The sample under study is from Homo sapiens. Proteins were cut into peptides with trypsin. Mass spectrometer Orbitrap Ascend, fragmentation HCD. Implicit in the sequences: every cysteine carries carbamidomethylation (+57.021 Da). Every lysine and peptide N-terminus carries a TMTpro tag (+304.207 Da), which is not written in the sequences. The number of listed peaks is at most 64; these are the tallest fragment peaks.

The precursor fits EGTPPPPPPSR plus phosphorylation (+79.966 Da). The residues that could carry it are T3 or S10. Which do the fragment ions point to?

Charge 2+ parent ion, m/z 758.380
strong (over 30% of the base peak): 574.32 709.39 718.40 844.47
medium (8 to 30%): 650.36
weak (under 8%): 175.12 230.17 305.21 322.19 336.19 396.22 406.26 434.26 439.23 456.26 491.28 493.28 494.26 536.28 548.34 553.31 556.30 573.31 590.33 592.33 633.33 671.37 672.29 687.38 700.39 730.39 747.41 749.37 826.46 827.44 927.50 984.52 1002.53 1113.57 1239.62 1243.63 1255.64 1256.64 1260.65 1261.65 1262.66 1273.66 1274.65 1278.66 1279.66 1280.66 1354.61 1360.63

y(6) at 650.36, y(7) at 747.41 and y(8) at 844.47: consistent with T3, not with S10. EGT(+79.97)PPPPPPSR, modified at T3.

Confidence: almost certain
Peak identities:
| m/z | ion |
|---|---|
| 844.47 | y(8) |
| 574.32 | b(3)-H3PO4 |
| 709.39 | p-H3PO4^2 |
| 650.36 | y(6) |
| 747.41 | y(7) |
| 434.26 | b(1) |
| 984.52 | y(10)-H3PO4 |
| 553.31 | y(5) |
| 633.33 | y(6)-NH3 |
| 536.28 | y(5)-NH3 |
| 671.37 | b(4)-H3PO4 |
| 175.12 | y(1) |
| 439.23 | y(4)-NH3 |
| 672.29 | b(3) |
| 456.26 | y(4) |
| 491.28 | b(2) |
| 827.44 | y(8)-NH3 |
| 749.37 | p-H2O^2 |
| 826.46 | y(8)-H2O |
| 730.39 | y(7)-NH3 |
| 927.50 | y(9)-H3PO4 |
| 305.21 | intact tag |
| 406.26 | a(1) |